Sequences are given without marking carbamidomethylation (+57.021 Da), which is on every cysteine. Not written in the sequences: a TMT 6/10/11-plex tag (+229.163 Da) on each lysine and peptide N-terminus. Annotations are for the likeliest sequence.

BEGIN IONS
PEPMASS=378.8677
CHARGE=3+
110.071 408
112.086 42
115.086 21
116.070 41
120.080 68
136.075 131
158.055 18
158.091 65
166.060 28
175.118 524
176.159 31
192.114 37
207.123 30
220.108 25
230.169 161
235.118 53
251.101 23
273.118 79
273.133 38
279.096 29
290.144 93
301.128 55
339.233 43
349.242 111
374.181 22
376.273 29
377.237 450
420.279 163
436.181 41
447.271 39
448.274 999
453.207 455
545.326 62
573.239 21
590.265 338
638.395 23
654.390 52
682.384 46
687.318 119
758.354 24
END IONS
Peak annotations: 175.12 -> y_1, 290.14 -> y_2, 453.21 -> y_3, 590.27 -> y_4, 687.32 -> y_5, 758.35 -> y_6, 377.24 -> b_1, 448.27 -> b_2, 545.33 -> b_3, 682.38 -> b_4, 158.09 -> y_1-NH3, 273.12 -> y_2-NH3, 436.18 -> y_3-NH3, 573.24 -> y_4-NH3, 349.24 -> a_1, 420.28 -> a_2, 654.39 -> a_4, 207.12 -> int PH-CO, 235.12 -> int PH, 251.10 -> int YD-CO, 273.13 -> int HY-CO, 279.10 -> int YD, 301.13 -> int HY, 110.07 -> imm H, 112.09 -> imm R-NH3, 120.08 -> imm F, 136.08 -> imm Y, 230.17 -> tag ion
Best match: FAPHYDR
ID confidence: 99%
Alternative assignments: none close
Modified residues: only the fixed ones
Elemental formula: C50[13C]4H76N13[15N]O13
Intensity explained: 93%
Cleavages seen: 6 of 6
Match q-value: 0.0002
Protein match: Importin-5 (NEMVEDRAFT_v1g235624, A7SKV7)
Residues: 511-517
Species: Nematostella vectensis

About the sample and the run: Sample: Nematostella vectensis. The sample: material: decellularized mesoglea (extracellular matrix). The proteins were cleaved with trypsin. MS instrument: Q Exactive.